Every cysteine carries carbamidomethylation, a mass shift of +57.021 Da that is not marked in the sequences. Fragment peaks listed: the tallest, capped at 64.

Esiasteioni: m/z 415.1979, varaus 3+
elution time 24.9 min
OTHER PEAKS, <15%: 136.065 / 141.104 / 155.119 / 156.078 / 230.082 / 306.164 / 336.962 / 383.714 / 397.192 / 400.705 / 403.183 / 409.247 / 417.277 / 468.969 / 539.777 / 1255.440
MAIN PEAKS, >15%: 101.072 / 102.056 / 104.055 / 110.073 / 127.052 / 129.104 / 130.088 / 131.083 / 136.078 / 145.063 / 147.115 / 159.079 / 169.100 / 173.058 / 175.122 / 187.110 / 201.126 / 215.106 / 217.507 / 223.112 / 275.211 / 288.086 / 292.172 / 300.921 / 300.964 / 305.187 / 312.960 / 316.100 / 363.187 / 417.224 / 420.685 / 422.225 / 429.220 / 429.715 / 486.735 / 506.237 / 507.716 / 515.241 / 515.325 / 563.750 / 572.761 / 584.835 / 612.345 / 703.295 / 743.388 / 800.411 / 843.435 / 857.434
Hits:
  VDGDGGMSSYKK (99%)
Monoisotopic mass: 1242.5551 Da
Precursor error: +13.5 ppm
Backbone bonds with an ion: 9 of 11
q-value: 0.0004
Species: Carnobacterium maltaromaticum
Precursor neutral mass: 1242.572 Da
Order taken from the database: S8-Y10
Identified fragments: 129.104 is y1-H2O | 612.345 is y5 | 147.115 is y1 | 187.110 is a2 | 572.761 is y11++ | 857.434 is y8 | 173.058 is int. DG | 429.220 is y8++ | 130.088 is y1-NH3 | 515.241 is y10++ | 104.055 is imm. M | 136.078 is imm. Y | 215.106 is b2 | 486.735 is y9++ | 363.187 is y6-H2O++ | 800.411 is y7 | 275.211 is y2 | 743.388 is y6 | 563.750 is y11-H2O++ | 145.063 is int. DG-CO | 292.172 is int. YK | 288.086 is int. DGD | 506.237 is y10-H2O++ | 400.705 is y7++ | 230.082 is int. GDG

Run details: Experimental condition: material: bacterial cells; medium: meat simulation medium; time: exponential growth phase. The proteins underwent trypsin digestion. Spectra from Q Exactive HF-X, fragmentation method HCD.